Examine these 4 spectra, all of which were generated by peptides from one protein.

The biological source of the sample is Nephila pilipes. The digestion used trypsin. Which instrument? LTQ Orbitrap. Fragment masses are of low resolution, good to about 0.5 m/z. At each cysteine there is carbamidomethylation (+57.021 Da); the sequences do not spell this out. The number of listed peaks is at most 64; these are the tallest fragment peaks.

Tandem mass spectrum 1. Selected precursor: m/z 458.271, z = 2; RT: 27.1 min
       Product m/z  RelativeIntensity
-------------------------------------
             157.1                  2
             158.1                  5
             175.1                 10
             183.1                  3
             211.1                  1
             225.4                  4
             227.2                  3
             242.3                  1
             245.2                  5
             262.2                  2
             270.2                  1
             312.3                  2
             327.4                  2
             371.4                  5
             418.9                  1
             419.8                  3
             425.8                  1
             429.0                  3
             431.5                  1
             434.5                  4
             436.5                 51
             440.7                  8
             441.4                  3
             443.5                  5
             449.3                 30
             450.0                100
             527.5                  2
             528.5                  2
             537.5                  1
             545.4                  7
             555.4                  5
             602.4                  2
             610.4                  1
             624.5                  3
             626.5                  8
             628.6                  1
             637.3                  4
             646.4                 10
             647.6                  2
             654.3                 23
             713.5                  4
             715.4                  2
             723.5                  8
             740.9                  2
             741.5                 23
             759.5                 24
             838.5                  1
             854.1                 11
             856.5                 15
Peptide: RLTPSVSR
Estimated probability: 99%
Fragment assignments: y1 at 175.1 | y2 at 262.2 | y5 at 545.4 | y6 at 646.4 | y7 at 759.5 | b5 at 555.4 | b6 at 654.3 | b7 at 741.5 | y1-H2O at 157.1 | y1-NH3 at 158.1 | y2-NH3 at 245.2 | b6-NH3 at 637.3 | b7-H2O at 723.5 | a6 at 626.5 | a7 at 713.5 | precursor-H2O²⁺ at 449.3

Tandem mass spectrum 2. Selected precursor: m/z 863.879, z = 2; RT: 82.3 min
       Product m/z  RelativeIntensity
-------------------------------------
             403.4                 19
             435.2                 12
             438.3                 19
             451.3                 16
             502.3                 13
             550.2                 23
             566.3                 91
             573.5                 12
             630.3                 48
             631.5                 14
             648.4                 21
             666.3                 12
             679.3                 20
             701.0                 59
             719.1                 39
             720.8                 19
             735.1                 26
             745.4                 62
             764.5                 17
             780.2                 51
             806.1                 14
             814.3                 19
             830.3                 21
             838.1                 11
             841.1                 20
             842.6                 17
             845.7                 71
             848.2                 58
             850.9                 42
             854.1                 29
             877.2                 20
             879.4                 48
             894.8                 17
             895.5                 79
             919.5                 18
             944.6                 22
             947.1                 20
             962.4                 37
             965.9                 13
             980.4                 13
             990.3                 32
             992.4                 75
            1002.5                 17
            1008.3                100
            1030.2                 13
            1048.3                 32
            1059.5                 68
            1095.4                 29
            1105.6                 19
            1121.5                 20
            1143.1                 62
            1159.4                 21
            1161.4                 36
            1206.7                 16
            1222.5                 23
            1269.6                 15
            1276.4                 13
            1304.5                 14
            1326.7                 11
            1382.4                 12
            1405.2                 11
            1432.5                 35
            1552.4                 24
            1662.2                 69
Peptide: DMEETILDTLDEM(+15.99)R
Estimated probability: 99%
Fragment assignments: y3 at 451.3 | y4 at 566.3 | y5 at 679.3 | y6 at 780.2 | y7 at 895.5 | y8 at 1008.3 | y9 at 1121.5 | y10 at 1222.5 | b6 at 719.1 | b8 at 947.1 | b9 at 1048.3 | b10 at 1161.4 | b11 at 1276.4 | b13 at 1552.4 | y7-H2O at 877.2 | b6-H2O at 701.0 | b7-H2O at 814.3

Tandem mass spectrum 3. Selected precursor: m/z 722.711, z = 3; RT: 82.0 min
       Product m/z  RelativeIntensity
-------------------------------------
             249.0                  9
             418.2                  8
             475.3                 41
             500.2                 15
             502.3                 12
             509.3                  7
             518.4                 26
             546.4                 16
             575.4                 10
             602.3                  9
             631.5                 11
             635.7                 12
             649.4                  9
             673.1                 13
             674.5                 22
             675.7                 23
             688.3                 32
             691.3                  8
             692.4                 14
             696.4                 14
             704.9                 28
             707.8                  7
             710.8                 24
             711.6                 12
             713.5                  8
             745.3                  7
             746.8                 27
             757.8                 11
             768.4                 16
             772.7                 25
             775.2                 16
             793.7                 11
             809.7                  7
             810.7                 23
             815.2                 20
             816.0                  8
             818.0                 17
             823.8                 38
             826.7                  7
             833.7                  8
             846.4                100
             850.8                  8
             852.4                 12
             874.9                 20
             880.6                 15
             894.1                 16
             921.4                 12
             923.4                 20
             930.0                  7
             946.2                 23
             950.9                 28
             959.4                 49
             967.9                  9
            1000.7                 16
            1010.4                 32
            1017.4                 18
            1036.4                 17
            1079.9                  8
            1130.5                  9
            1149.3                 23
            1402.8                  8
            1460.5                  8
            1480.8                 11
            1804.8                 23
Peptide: TFISAFANALINSQGINEGAK
Estimated probability: 99%
Fragment assignments: y5 at 518.4 | y6 at 631.5 | y7 at 688.3 | y10 at 1017.4 | y10²⁺ at 509.3 | y11 at 1130.5 | y16²⁺ at 823.8 | y18 at 1804.8 | y19²⁺ at 959.4 | b2 at 249.0 | b8 at 852.4 | b9 at 923.4 | b10 at 1036.4 | b11²⁺ at 575.4 | b13²⁺ at 675.7 | b15²⁺ at 768.4 | b18²⁺ at 946.2 | b20²⁺ at 1010.4 | y18-H2O²⁺ at 894.1 | b5-H2O at 502.3 | y5-H2O or y10-H2O²⁺ at 500.2

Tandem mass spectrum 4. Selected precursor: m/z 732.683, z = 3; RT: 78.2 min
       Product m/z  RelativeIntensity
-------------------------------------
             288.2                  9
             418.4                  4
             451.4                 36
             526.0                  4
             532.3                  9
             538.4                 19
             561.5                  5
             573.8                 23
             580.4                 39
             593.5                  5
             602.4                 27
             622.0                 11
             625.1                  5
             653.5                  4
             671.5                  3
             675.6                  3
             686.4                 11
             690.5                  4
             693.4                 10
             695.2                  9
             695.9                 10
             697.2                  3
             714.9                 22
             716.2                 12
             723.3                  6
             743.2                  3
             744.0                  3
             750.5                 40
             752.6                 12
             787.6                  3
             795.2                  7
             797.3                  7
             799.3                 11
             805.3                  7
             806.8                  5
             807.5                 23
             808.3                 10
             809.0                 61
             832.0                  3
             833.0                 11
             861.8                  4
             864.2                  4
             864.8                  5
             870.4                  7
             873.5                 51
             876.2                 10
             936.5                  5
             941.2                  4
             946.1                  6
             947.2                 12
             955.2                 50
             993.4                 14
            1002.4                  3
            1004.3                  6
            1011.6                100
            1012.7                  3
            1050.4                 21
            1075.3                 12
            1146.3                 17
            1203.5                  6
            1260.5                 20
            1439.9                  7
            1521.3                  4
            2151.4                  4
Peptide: YGPGSGSGAAAAGAAGGEGGIEYIR
Estimated probability: 99%
Fragment assignments: y2 at 288.2 | y3 at 451.4 | y4 at 580.4 | y5 at 693.4 | y6 at 750.5 | y7 at 807.5 | y8 at 936.5 | y9 at 993.4 | y10 at 1050.4 | y10²⁺ at 526.0 | y11²⁺ at 561.5 | y13²⁺ at 625.1 | b10 at 805.3 | b11 at 876.2 | b12 at 947.2 | b13 at 1004.3 | b14 at 1075.3 | b14²⁺ at 538.4 | b15 at 1146.3 | b15²⁺ at 573.8 | b16 at 1203.5 | b16²⁺ at 602.4 | b17 at 1260.5 | b18²⁺ at 695.2 | b20²⁺ at 752.6 | b21²⁺ at 809.0 | b22²⁺ at 873.5 | b23²⁺ at 955.2 | b24²⁺ at 1011.6 | b9-H2O at 716.2 | b16-H2O²⁺ at 593.5 | b17-H2O²⁺ at 622.0 | b18-H2O²⁺ at 686.4 | b19-H2O²⁺ at 714.9 | b20-H2O²⁺ at 743.2 | b23-H2O²⁺ at 946.1 | b24-H2O²⁺ at 1002.4

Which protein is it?
Major ampullate spidroin 3C variant 1 (MaSp3C1, A0A8X6USJ2).